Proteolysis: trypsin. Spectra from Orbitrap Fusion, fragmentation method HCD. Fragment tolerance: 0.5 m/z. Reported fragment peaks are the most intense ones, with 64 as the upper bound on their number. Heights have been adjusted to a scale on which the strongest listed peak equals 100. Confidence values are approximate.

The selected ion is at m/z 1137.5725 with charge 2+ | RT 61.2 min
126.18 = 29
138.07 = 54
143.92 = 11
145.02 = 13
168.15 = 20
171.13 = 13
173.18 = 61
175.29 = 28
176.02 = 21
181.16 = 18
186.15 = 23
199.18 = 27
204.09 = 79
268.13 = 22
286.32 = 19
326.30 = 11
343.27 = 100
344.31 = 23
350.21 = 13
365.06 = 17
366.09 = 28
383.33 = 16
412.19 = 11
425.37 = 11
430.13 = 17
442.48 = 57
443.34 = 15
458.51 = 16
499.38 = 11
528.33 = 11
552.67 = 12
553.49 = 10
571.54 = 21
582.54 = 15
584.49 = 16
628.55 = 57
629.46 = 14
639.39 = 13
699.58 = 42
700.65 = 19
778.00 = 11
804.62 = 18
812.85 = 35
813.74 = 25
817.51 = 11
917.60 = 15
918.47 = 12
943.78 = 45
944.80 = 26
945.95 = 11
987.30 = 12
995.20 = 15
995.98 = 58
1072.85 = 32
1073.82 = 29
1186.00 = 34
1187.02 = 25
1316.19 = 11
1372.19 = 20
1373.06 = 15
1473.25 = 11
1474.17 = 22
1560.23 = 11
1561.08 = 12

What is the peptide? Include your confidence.
TALPTSGSSTGELEMLAGEVPAR
Est. probability: 99%

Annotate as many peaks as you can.
175.29 = y1; 343.27 = y3; 442.48 = y4; 699.58 = y7; 812.85 = y8; 943.78 = y9; 1072.85 = y10; 1186.00 = y11; 995.20 = y20²⁺; 173.18 = b2; 286.32 = b3; 383.33 = b4; 326.30 = y3-NH3; 425.37 = y4-NH3; 571.54 = y5 or b6; 628.55 = y6 or b7; 443.34 = y4 13C; 700.65 = y7 13C; 944.80 = y9 13C; 1187.02 = y11 13C

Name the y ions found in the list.
y1, y3, y4, y7, y8, y9, y10, y11 and y20.